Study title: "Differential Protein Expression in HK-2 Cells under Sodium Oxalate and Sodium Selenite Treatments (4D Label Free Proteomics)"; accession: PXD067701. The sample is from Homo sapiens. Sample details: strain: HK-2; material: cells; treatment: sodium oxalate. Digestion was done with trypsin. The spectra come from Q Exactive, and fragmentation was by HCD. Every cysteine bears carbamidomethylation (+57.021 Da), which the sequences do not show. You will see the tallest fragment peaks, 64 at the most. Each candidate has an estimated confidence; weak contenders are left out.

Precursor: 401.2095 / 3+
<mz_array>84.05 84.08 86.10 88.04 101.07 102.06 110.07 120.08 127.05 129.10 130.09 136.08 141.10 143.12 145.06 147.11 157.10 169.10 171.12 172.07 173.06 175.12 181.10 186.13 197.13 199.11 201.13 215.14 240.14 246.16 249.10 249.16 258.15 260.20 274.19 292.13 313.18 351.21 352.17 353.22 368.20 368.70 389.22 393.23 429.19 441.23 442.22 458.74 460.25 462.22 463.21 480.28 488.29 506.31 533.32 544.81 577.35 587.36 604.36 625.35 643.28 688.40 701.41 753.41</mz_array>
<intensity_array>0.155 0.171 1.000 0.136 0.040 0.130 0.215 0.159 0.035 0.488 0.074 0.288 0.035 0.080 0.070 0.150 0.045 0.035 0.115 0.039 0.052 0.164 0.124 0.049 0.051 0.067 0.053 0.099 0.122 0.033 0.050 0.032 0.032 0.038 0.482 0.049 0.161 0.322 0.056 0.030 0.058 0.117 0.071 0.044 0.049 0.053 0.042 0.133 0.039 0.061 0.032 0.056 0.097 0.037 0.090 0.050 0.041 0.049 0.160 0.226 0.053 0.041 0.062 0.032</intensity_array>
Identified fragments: 175.12 [y1 +R]; 274.19 [y2 +V]; 389.22 [y3 +D]; 488.29 [y4 +V]; 625.35 [y5 +H]; 313.18 [y5^2]; 753.41 [y6 +Q]; 458.74 [y7^2 +Y]; 173.06 [b2 +DG]; 368.20 [y6-H2O^2]; 368.70 [y6-NH3^2]; 88.04 [a1]; 145.06 [a2]; 258.15 [a3]; 143.12 [GI-CO internal]; 171.12 [GI internal]; 292.13 [YQ internal]; 352.17 [HVD internal]; 429.19 [YQH internal]; 84.05 [immonium Q-NH3]; 86.10 [immonium L/I]; 101.07 [immonium Q]; 110.07 [immonium H]; 136.08 [immonium Y]
Proposed peptides:
1) DGIYQHVDVR (99%)
Modifications: none; Formula: C52H80N16O17; Theoretical neutral mass: 1200.5887 Da; Bond coverage: 8 of 9; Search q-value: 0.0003; Source protein: Transcription elongation factor SPT6 (SUPT6H, Q7KZ85); Observed mass: 1200.607 Da; Peptide ends: one end was not made by the enzyme